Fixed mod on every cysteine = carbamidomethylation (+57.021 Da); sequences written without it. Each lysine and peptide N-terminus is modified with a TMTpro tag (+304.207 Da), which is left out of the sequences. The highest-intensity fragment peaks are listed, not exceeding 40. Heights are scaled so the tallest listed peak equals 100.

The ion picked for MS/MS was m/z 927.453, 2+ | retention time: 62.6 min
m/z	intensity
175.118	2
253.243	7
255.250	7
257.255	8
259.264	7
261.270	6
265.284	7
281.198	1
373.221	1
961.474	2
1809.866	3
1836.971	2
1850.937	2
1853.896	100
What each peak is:
  1853.896 prec
  175.118 y1
  961.474 y9
  373.221 y3
Putative IDs:
1. NSSQGDTFPAGDTPR [possible]

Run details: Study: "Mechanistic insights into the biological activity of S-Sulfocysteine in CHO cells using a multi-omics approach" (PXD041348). organism=Cricetulus griseus. Sample details: run type: fraction series; strain: CHO-K1 GS; material: cells; extract: tryptic peptides, high pH reversed-phase fraction; fraction: fraction 1. The proteins had been digested by trypsin. Acquisition was done on timsTOF Pro.